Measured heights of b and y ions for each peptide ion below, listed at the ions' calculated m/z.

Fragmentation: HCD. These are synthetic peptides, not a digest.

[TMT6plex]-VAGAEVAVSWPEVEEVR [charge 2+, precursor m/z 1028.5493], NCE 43
175.119 <88> y1
274.187 <40> y2
329.239 <100> b1
400.276 <26> b2
403.230 <21> y3
457.297 <26> b3
528.334 <24> b4
532.273 <12> y4
631.341 <17> y5
657.377 <59> b5
756.445 <32> b6
827.482 <29> b7
857.436 <19> y7
926.551 <10> b8
1013.583 <7> b9
1043.516 <8> y8
1130.548 <8> y9
1300.653 <10> y11
1399.722 <6> y12
1727.860 <9> y16

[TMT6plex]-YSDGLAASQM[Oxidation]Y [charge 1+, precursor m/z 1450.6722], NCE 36
182.081 <3> y1
329.117 <4> y2
393.234 <28> b1
480.266 <15> b2
595.292 <100> b3
652.314 <67> b4
765.398 <83> b5
836.435 <72> b6
907.472 <40> b7
994.504 <26> b8
1122.563 <14> b9

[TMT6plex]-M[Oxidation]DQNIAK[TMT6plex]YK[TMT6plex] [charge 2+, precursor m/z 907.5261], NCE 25
376.276 <43> y1
377.206 <15> b1
492.233 <76> b2
539.339 <44> y2
597.884 <9> y6^2
638.360 <16> b7^2
661.913 <100> y7^2
719.427 <16> y8^2
719.892 <21> b8^2
734.334 <13> b4
847.418 <28> b5
896.597 <33> y3
918.455 <16> b6
967.634 <49> y4
1080.718 <13> y5
1194.761 <16> y6
1275.713 <24> b7
1322.820 <65> y7
1437.847 <14> y8
1438.776 <22> b8

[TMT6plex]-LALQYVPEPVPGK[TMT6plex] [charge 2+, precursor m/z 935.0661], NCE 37
343.254 <17> b1
376.276 <11> y1
414.291 <27> b2
433.297 <3> y2
527.375 <22> b3
530.350 <100> y3
629.418 <2> y4
655.434 <41> b4
726.471 <22> y5
818.497 <36> b5
855.514 <2> y6
917.566 <22> b6
952.567 <23> y7
1051.635 <3> y8
1143.661 <3> b8
1214.698 <1> y9
1339.782 <1> b10